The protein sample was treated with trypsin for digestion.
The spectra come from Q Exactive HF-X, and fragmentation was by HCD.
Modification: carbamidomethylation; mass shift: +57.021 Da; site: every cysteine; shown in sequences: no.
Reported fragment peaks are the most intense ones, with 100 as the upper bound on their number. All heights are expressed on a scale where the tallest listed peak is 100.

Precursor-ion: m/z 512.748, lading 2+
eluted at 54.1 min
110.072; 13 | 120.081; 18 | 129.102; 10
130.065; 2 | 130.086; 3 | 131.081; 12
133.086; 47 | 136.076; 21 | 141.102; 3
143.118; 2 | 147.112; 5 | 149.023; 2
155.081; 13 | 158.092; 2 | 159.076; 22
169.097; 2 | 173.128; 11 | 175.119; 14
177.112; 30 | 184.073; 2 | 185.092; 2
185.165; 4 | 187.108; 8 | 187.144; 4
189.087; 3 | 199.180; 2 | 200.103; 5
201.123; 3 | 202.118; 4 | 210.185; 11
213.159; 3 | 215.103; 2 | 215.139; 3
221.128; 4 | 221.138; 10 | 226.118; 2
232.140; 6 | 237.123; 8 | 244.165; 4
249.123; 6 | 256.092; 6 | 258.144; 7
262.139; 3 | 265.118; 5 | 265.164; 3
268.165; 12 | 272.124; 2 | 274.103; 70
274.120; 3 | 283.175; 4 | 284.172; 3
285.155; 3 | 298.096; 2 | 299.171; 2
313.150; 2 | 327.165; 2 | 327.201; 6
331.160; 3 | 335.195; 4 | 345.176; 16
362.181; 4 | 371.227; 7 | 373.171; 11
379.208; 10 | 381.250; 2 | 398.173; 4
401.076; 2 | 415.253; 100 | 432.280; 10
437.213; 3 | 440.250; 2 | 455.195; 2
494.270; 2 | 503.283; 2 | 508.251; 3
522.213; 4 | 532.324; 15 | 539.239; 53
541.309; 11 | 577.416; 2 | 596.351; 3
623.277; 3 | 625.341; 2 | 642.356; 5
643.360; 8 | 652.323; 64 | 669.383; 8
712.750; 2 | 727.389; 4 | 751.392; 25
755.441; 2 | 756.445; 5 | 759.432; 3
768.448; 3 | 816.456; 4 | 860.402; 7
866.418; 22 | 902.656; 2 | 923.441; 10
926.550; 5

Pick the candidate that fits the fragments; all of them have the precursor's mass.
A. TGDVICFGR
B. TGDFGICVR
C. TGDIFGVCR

A

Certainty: firm, 99%
Peaks accounted for:
120.081	imm. F
131.081	a2
158.092	y1-NH3
159.076	b2
175.119	y1
232.140	y2
256.092	b3-H2O
272.124	internal GDV
274.103	b3
345.176	a4
362.181	y3-NH3
373.171	b4
379.208	y3
522.213	y4-NH3
539.239	y4
652.323	y5
751.392	y6
866.418	y7
923.441	y8